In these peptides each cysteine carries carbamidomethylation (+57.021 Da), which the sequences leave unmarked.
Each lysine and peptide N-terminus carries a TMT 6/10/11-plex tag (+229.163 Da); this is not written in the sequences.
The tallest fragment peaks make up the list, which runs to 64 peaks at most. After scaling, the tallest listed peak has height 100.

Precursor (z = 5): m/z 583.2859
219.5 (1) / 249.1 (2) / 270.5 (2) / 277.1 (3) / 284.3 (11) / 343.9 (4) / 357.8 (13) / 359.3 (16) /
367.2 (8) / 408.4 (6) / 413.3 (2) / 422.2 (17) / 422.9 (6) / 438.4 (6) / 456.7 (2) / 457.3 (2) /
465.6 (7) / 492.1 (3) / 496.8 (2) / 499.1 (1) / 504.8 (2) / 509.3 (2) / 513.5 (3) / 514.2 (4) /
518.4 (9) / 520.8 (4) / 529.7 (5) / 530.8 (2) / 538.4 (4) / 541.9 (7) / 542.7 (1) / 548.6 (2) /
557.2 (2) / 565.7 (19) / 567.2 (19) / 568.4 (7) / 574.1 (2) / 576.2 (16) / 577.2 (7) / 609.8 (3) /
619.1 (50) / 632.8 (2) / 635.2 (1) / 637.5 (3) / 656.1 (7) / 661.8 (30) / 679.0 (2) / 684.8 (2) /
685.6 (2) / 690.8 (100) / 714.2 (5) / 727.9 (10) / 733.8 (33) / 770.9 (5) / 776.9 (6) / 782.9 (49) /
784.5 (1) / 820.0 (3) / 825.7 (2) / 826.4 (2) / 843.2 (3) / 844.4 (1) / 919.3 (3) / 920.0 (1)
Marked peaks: 284.3 [b3++], 357.8 [b4++], 359.3 [y1-NH3], 367.2 [b1], 422.2 [b5++], 438.4 [b2], 565.7 [y12+++], 567.2 [b3], 619.1 [y13+++], 661.8 [y14+++], 690.8 [y15+++], 714.2 [b4], 727.9 [y16-H2O+++], 733.8 [y16+++], 782.9 [y17+++]
Plausible peptides: {"HAEFESQCAQYAADRREEEK": "very high, 99%"}
Formula: C117[13C]8H192N34[15N]2O42S | Theoretical neutral mass: 2911.3925 Da | Matched intensity: 69% | Backbone bonds with an ion: 8 of 19 | Protein's organism: Mus musculus | Order not shown by the fragments: A9-K20

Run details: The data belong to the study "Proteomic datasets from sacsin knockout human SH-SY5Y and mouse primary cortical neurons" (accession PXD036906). The sample originates from Mus musculus. Protease for the digest: trypsin. Peptides were fragmented with CID. The fragment scans are low resolution (about ±0.5 m/z).